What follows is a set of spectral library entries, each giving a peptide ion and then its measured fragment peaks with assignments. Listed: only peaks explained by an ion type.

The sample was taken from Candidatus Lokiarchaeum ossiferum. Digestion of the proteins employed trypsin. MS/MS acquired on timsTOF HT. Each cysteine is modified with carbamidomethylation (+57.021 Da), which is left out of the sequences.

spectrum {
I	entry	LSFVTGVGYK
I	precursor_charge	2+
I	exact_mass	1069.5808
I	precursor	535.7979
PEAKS
330.175(9) b3-H2O
367.192(10) y3
426.733(6) y8-H2O^2+
466.273(6) y4
470.247(10) y9-H2O^2+
523.282(15) y5
624.335(100) y6
705.398(5) y7-H2O
723.405(75) y7
870.471(99) y8
939.482(5) y9-H2O
957.508(69) y9
}
Match probability: 99%

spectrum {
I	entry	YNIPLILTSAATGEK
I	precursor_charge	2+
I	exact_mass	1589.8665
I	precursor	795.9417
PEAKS
261.083(7) b2-NH3
278.111(59) b2
391.193(26) b3
434.224(5) y4
471.219(6) b4-NH3
576.299(9) y6
591.838(5) y12-H2O^2+
600.847(69) y12^2+
657.390(17) y13^2+
663.328(9) y7
686.427(4) a6
714.410(6) b6
746.369(4) y8-H2O
764.373(5) y8
877.461(49) y9
990.554(29) y10
1103.637(5) y11
1200.684(100) y12
1313.773(3) y13
}
Match probability: 99%